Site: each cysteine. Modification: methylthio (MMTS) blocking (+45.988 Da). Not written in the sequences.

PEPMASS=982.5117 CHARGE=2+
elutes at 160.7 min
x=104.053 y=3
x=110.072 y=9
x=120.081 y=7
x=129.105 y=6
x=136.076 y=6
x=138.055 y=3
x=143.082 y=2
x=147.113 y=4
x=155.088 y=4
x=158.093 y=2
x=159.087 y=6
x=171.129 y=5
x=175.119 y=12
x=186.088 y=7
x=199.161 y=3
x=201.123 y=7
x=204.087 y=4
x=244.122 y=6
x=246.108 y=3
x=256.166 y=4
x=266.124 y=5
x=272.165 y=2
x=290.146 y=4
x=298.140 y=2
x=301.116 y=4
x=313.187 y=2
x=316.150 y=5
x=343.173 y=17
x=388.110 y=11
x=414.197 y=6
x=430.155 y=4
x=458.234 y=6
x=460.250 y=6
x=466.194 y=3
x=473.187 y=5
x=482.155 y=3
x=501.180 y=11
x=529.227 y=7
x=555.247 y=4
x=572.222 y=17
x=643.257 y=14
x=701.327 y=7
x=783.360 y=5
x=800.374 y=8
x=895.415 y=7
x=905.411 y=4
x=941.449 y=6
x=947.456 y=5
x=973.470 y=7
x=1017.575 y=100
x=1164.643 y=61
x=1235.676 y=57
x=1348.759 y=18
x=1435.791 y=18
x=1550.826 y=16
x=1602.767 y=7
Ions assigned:
175.119: y1 +R
290.146: y2 +D
460.250: y4 +GI
1017.575: y9
1164.643: y10 +F
1235.676: y11 +A
1348.759: y12 +L
1435.791: y13 +S
1550.826: y14 +D
414.197: b4
529.227: b5 +D
800.374: b8 +SLA
947.456: b9 +F
158.093: y1-NH3
783.360: b8-NH3
201.123: a2
186.088: int(NA)
298.140: int(DSL-H2O)
301.116: int(NAD)
316.150: int(DSL)
430.155: int(ENAD)
120.081: immonium F
136.076: immonium Y
Candidate: VENADSLAFPAYLLGIDR
Certainty: very strong
Mods: none; Calculated monoisotopic mass: 1963.0051 Da; Intensity explained: 65%; Cleavages seen: 9 of 17; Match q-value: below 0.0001; Residues the ladder does not order: V1-A4, P10-L14, G15-I16

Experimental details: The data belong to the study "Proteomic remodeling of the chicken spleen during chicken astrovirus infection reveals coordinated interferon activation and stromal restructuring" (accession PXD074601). Source organism: Gallus gallus. Sample conditions: strain: specific-pathogen-free White Leghorn; material: spleen; time: 4 days post-infection. The digestion used trypsin. The mass spectrometer was Q Exactive.